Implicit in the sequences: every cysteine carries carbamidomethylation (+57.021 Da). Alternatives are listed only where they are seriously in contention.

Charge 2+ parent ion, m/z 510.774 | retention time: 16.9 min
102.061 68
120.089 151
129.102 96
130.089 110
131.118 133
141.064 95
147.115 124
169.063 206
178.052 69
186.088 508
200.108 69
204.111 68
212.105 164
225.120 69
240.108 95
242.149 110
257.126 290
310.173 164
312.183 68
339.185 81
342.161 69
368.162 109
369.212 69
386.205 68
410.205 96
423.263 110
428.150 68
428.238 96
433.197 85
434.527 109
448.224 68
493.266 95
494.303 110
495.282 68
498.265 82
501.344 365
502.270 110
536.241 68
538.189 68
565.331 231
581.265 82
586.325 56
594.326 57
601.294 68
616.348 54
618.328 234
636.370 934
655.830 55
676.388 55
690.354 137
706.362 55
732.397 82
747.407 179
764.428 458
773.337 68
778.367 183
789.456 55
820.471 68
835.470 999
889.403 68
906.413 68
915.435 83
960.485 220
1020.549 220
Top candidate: ANAQAAALYK (0.99)
Modified residues: none
Explained intensity: 52%
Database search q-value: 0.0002
From protein: Macrophage-capping protein (CAPG, P40121)
Position in protein: 244-253
Species: Homo sapiens
Precursor neutral mass: 1019.533 Da
Interpreted peaks: 835.470 (y8); 636.370 (y6); 186.088 (b2); 764.428 (y7); 257.126 (b3); 565.331 (y5); 1020.549 (parent); 169.063 (b2-NH3); 747.407 (y7-NH3); 310.173 (y2); 147.115 (y1); 502.270 (parent-NH3++); 423.263 (y3); 494.303 (y4); 368.162 (b4-NH3); 129.102 (y1-H2O); 581.265 (b7-NH3)

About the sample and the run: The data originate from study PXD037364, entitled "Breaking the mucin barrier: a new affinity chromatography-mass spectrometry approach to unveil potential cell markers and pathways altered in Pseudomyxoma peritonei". Species listed for the study: Homo sapiens and Trypanosoma cruzi cruzi. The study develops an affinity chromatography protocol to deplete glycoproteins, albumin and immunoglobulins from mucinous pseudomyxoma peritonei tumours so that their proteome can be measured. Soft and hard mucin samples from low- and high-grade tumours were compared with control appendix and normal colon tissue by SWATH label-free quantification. Mucin homogenised, Con A then albumin/IgG depletion columns, acetone precipitation, EasyPep trypsin digestion; nanoLC on TripleTOF 6600+, pooled DDA runs for spectral library, samples by SWATH DIA. Enzyme used for proteolysis: trypsin. Run on TripleTOF 6600.